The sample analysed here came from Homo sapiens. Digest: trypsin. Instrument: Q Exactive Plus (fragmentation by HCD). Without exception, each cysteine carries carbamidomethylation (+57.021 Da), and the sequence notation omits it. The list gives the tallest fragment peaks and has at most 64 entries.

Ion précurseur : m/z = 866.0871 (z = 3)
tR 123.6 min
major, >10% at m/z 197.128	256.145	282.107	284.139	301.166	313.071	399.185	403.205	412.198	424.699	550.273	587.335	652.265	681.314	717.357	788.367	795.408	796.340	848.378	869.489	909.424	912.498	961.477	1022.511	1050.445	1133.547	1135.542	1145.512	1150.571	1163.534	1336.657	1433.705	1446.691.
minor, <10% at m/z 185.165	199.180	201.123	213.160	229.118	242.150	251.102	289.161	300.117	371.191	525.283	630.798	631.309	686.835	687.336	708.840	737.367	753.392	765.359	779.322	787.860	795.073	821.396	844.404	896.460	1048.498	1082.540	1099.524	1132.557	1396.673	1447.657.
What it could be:
1) DSPVIDGHNDLPWQLLDMFNNR | 99%
Molecular formula: C114H170N32O36S
Mass error: +8.4 ppm
Cleavages seen: 13 of 21
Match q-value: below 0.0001
Observed mass: 2595.239 Da
What each peak is: 185.165 int. VI-CO, 197.128 int. PV, 201.123 int. ID-CO, 213.160 int. VI, 229.118 int. ID, 242.150 int. QL, 256.145 int. PW-CO, 282.107 b3-H2O, 284.139 int. PW, 289.161 y2, 300.117 b3, 371.191 a4, 399.185 b4, 403.205 y3, 412.198 int. PWQ, 525.283 int. LPWQ, 550.273 y4, 630.798 b12²⁺, 681.314 y5, 708.840 y11-NH3²⁺, 717.357 y11²⁺, 753.392 int. PWQLLD, 779.322 y6-NH3, 787.860 b14²⁺, 788.367 b14²⁺ 13C, 796.340 y6, 844.404 b15²⁺, 909.424 y7, 1022.511 y8, 1050.445 b10, 1099.524 y18²⁺, 1132.557 y9-H2O, 1133.547 y9-NH3, 1135.542 a11, 1145.512 b11-H2O, 1150.571 y9, 1163.534 b11, 1336.657 y10, 1433.705 y11, 1446.691 b13